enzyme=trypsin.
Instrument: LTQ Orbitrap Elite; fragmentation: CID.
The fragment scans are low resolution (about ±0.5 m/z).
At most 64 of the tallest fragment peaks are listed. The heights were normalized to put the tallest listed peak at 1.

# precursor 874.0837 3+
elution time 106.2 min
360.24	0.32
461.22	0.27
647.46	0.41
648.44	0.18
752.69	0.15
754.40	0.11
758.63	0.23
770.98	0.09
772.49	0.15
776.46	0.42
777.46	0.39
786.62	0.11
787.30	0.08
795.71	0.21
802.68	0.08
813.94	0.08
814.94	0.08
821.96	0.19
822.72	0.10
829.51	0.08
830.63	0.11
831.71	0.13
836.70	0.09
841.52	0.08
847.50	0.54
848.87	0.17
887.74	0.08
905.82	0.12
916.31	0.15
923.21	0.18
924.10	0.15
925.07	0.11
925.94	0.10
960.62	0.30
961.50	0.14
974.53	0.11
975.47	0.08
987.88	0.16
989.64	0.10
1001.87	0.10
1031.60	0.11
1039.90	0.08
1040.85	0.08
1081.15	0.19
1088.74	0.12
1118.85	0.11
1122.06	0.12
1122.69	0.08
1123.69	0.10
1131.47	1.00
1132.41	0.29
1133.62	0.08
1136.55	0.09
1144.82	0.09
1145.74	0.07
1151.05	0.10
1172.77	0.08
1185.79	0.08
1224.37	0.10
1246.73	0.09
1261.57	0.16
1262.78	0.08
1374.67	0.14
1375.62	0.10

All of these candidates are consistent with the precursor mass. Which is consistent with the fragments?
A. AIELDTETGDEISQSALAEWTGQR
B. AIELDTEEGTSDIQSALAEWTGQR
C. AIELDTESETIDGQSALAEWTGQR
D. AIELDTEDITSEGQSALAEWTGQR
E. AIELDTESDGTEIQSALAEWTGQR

E, that is, AIELDTESDGTEIQSALAEWTGQR. Matched fragment ions of the b and y series: 14 for A, 16 for B, 14 for C, 15 for D and 18 for E.

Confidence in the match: firm, 99%
Peak assignments: 1131.47 b21(2+) | 847.50 y7 | 776.46 y6 | 647.46 y5 | 360.24 y3 | 960.62 y8 | 461.22 y4 | 795.71 y14(2+) or b15(2+) | 821.96 b16-H2O(2+) | 648.44 y5 M+1 | 923.21 b18(2+) | 1261.57 b12 | 772.49 b7 | 1374.67 b13 | 961.50 y8 M+1 | 1088.74 y20-H2O(2+) | 1122.06 b21-H2O(2+) | 1031.60 y9 | 754.40 b7-H2O | 974.53 b9 | 786.62 b15-H2O(2+) or y14-H2O(2+) | 989.64 y18(2+) | 1375.62 b13 M+1 | 1246.73 y11 | 887.74 b17(2+) | 975.47 b9 M+1 | 1039.90 y19(2+) | 814.94 y15-H2O(2+) | 829.51 y7-H2O | 841.52 b8-H2O